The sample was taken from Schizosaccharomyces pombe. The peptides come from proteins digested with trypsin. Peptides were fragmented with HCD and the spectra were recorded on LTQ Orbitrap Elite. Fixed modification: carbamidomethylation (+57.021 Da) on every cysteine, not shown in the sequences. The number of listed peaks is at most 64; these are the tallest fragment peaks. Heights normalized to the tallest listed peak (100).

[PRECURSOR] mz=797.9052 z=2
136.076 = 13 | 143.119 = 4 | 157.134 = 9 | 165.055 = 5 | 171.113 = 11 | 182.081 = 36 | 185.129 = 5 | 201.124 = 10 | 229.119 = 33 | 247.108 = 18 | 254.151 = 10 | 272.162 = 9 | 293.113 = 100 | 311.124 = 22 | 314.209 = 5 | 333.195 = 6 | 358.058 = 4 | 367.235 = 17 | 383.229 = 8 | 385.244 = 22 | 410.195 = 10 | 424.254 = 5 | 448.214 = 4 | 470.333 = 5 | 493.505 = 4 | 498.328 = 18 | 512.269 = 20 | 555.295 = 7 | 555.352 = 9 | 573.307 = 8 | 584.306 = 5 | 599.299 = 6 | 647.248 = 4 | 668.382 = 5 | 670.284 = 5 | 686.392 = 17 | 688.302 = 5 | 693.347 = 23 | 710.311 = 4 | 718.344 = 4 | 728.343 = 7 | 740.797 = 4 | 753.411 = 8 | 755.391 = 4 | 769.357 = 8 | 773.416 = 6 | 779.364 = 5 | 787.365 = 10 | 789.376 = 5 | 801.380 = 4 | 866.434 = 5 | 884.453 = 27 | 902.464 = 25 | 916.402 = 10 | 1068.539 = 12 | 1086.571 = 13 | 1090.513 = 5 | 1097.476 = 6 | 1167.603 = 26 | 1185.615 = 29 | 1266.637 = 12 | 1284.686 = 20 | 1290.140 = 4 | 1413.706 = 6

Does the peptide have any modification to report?
None.

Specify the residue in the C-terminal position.
Y, tyrosine.

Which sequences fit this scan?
{"AISLLGMSEPSVVEY": 0.99}

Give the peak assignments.
293.113	y2-H2O
182.081	y1
229.119	int(VE)
1185.615	b12
884.453	b9-H2O
1167.603	b12-H2O
902.464	b9
693.347	y6
385.244	b4
311.124	y2
1284.686	b13
512.269	int(PSVVE)
498.328	b5
686.392	b7
367.235	b4-H2O
136.076	immonium Y
1068.539	b11-H2O
171.113	int(LG)
254.151	b3-H2O
201.124	int(IS)
410.195	y3
272.162	b3
157.134	a2
555.352	b6
383.229	int(PSVV)
773.416	b8
1097.476	y10
1413.706	b14
668.382	b7-H2O
314.209	int(ISL)
185.129	b2
470.333	a5
143.119	int(LG-CO)

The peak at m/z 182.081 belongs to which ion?
Ion: y1. m/z: 182.081. Corresponds to the last residue (Y), charge 1+.

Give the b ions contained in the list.
b2, b3, b4, b5, b6, b7, b8, b9, b12, b13 and b14.